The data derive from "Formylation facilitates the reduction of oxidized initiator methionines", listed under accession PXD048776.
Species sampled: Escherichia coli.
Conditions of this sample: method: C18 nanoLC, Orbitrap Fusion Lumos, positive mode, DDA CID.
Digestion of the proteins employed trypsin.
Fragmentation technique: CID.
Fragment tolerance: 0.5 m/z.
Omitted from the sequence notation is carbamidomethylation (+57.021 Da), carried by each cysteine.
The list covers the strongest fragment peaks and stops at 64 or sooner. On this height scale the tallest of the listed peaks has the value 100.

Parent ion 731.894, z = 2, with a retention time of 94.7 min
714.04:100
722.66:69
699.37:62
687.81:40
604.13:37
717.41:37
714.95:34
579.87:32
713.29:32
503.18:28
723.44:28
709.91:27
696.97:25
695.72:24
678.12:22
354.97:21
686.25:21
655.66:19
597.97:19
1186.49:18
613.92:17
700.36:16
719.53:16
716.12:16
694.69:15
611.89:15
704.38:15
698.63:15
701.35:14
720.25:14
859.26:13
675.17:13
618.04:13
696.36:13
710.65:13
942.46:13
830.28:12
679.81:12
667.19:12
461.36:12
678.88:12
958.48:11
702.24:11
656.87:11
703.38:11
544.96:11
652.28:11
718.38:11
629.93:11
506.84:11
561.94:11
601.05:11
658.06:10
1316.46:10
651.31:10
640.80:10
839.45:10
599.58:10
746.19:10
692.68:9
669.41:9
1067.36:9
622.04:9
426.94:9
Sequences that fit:
#1 LM(diox)VEQILTDLQK (very likely, 90%)
Calculated mass: 1461.7749 Da; Bond coverage: 7 of 11; Protein match: UDP-glucose 4-epimerase (galE, P09147); Location: 154-165; Precursor neutral mass: 1461.773 Da
Fragment matches: 503.18 [y4] | 604.13 [y5] | 717.41 [y6] | 718.38 [y6 13C] | 722.66 [precursor-H2O 2+] | 746.19 [b6] | 830.28 [y7] | 859.26 [b7] | 942.46 [b8-H2O] | 958.48 [y8] | 1186.49 [y10] | 1316.46 [b11]